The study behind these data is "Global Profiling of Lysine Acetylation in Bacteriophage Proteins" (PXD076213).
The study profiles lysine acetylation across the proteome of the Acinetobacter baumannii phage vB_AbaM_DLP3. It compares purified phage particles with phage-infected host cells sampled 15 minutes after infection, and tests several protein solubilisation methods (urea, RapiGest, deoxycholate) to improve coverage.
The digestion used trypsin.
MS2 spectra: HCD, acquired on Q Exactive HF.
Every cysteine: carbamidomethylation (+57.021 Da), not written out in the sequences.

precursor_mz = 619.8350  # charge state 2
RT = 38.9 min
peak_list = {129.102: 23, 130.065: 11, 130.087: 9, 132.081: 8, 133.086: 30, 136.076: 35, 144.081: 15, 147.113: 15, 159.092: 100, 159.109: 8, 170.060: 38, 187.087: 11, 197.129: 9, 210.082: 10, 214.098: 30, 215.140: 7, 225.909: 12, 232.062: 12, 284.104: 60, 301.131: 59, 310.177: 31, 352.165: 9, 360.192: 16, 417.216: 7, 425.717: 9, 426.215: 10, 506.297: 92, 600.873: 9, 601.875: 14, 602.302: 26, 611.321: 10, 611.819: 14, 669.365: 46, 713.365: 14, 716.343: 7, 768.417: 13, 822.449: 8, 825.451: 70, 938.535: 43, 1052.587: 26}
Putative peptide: WNLGVYPVYK (confidence 99%)
Modifications: none; Elemental formula: C62H87N13O14; Calculated monoisotopic mass: 1237.6495 Da; Mass error: +4.8 ppm; Intensity explained: 69%; Bonds covered: 7 of 9; Measured neutral mass: 1237.655 Da; Order not shown by the fragments: G4-V5, P7-V8
Peak labels:
129.102 → y1-H2O
130.087 → y1-NH3
136.076 → immonium Y
147.113 → y1
159.092 → immonium W
197.129 → PV internal
284.104 → b2-NH3
301.131 → b2
310.177 → y2
360.192 → VYP internal
417.216 → GVYP internal
506.297 → y4
611.321 → precursor-NH3^2
611.819 → precursor-NH3^2 13C
669.365 → y5
716.343 → b6-NH3
825.451 → y7
938.535 → y8
1052.587 → y9